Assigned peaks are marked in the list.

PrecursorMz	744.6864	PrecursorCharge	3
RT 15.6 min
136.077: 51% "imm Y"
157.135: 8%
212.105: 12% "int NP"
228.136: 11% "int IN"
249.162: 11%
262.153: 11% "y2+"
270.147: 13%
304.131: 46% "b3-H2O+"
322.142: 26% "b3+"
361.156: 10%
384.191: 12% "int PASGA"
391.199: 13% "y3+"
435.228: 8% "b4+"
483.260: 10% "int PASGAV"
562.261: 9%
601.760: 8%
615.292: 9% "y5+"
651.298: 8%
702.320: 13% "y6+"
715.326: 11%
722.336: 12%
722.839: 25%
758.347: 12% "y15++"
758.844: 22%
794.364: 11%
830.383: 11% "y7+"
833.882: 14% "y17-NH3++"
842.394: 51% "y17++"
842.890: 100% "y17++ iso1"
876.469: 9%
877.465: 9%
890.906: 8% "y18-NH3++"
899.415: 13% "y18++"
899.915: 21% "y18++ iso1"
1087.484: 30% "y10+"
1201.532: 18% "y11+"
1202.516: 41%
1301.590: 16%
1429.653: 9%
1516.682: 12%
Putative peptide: ASYINPASGAVNGEAQSSHESR [0.99]
Modifications: none; Molecular formula: C91H142N30O36; Calculated mass: 2231.0203 Da; Error: +7.6 ppm; Cleavages seen: 11 of 21; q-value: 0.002

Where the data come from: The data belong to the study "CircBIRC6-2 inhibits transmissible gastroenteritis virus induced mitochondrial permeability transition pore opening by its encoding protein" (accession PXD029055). The analysed material came from Sus scrofa domesticus. Porcine IPEC-J2 cells overexpressing Flag-tagged BIRC6-236aa were infected with the virus. Lysates were immunoprecipitated with anti-Flag or control IgG in two replicates to identify interacting proteins, and one run analysed BIRC6-236aa peptides. IPEC-J2 cells transfected with Flag-BIRC6-236aa for 48 h, then infected with TGEV at 1 MOI for 12 h. Lysates immunoprecipitated with anti-Flag or IgG on protein A/G agarose, run on SDS-PAGE, trypsin digested, nanoLC-MS/MS on Orbitrap (DDA). Proteins were digested with trypsin. Fragmentation by HCD; spectra measured on Orbitrap Fusion Lumos.